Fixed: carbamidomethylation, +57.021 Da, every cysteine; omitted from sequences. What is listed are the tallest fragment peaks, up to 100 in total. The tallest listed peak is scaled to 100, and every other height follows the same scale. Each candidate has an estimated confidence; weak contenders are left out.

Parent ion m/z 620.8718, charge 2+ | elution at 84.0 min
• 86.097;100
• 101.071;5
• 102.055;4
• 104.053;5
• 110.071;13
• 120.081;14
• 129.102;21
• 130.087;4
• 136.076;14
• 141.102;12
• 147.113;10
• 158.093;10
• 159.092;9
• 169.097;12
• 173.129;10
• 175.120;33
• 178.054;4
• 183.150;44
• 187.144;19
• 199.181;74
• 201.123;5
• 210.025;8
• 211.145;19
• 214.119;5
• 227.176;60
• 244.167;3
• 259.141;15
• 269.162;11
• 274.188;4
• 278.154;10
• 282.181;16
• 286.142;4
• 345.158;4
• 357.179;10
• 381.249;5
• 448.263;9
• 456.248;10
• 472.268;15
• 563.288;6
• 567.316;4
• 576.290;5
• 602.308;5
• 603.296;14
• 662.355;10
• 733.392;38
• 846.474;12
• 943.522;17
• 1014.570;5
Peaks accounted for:
| m/z | ion |
|---|---|
| 86.097 | Imm-L/I |
| 199.181 | a2 |
| 227.176 | b2 |
| 183.150 | internal PI-CO |
| 733.392 | y7 |
| 129.102 | y1-H2O |
| 211.145 | internal PI |
| 943.522 | y9 |
| 282.181 | internal LAP |
| 472.268 | y9²⁺ |
| 846.474 | y8 |
| 169.097 | internal AP |
| 141.102 | internal AP-CO |
| 147.113 | y1 |
| 278.154 | y2 |
| 662.355 | y6 |
| 357.179 | internal AVDA |
| 448.263 | y4 |
| 563.288 | y5 |
| 1014.570 | y10 |
| 104.053 | Imm-M |
| 381.249 | internal PIAV |
| 286.142 | internal AVD |
| 130.087 | y1-NH3 |
| 567.316 | internal PIAVDA |
Ranked matches:
1. LLAPIAVDAVMK	99%
Modifications: none | Formula: C57H101N13O15S | Calculated mass: 1239.7261 Da | Precursor mass error: +2.4 ppm | Explained intensity: 70% | Cleavages seen: 9 of 11 | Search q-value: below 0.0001 | Species: Toxoplasma gondii

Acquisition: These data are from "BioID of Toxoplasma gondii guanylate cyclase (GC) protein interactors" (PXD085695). Derived from Toxoplasma gondii RH. Sample conditions: strain: RH; material: tachyzoites (purified from human foreskin fibroblasts); treatment: biotin 160 µM; time: 18 h; medium: D10 medium on human foreskin fibroblasts; extract: streptavidin pull-down of biotinylated proteins, on-bead trypsin digest. Digestion was done with trypsin. The instrument in this experiment was Q Exactive.